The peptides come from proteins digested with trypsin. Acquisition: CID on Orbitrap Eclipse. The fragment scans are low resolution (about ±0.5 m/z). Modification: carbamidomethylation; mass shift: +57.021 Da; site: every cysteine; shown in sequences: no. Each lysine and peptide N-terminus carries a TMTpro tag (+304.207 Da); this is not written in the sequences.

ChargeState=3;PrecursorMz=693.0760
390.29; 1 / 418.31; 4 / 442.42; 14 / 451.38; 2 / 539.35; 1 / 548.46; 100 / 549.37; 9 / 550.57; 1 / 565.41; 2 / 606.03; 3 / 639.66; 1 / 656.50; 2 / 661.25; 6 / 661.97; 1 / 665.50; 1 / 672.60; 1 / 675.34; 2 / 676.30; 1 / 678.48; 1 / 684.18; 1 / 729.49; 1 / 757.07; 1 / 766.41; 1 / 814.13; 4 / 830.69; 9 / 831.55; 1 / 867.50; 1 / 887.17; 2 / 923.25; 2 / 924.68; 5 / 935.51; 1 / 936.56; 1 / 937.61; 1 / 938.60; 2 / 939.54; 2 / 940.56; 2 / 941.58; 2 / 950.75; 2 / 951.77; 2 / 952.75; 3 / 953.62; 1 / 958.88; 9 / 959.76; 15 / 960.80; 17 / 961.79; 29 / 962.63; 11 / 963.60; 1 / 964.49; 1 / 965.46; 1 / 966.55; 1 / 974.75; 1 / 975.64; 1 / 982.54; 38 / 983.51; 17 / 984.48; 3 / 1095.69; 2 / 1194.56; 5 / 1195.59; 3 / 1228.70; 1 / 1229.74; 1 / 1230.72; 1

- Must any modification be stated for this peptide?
  Modifications to report: none.

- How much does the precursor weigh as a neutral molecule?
  That works out to 2076.206 Da: (m/z − 1.00728) × 3.

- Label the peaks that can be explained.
  451.38 [y1 +K]; 442.42 [y2(2+) +K]; 1095.69 [y4 +PD]; 548.46 [y4(2+)]; 606.03 [y5(2+) +D]; 830.69 [y9(2+)]; 418.31 [b1 +I]; 982.54 [b6]; 1194.56 [b8 +PD]; 814.13 [b9(2+) +K]; 983.51 [b6 isotope]; 1195.59 [b8 isotope]

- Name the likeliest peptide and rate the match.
  IFSNTDPDKK
P(correct): 99%